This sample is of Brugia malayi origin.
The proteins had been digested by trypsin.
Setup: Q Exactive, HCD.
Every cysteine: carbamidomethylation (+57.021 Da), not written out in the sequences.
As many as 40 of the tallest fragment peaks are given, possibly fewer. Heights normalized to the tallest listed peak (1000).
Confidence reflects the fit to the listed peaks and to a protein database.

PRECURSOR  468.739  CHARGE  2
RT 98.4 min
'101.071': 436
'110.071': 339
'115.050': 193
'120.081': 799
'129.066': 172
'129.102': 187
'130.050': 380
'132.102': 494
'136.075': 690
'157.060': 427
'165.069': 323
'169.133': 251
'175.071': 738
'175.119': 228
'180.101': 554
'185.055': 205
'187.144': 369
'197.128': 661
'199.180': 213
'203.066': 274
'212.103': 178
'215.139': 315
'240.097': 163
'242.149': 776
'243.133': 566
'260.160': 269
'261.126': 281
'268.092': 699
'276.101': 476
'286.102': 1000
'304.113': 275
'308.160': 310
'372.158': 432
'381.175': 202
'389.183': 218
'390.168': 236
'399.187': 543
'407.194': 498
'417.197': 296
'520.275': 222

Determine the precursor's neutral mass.
M = (m/z − 1.00728) × 2 = 935.463 Da.

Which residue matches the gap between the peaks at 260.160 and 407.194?
Gap: 147.034 | Match: methionine (M) with oxidation | Residue mass: 147.035

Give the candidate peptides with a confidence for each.
1) DSTLIM[Oxidation]QL [near certain]

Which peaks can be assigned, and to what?
  101.071 imm(Q)
  132.102 y1
  175.071 a2
  185.055 b2-H2O
  203.066 b2
  242.149 y2-H2O
  243.133 y2-NH3
  260.160 y2
  286.102 b3-H2O
  304.113 b3
  389.183 y3-H2O
  390.168 y3-NH3
  399.187 b4-H2O
  407.194 y3
  417.197 b4
  520.275 y4

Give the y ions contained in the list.
y1, y2, y3 and y4.

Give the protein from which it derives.
14-3-3-like protein 2, putative (bma-ftt-2.1, A0A0K0JZS8), residues 290 to 297 (shared; other genes: 3).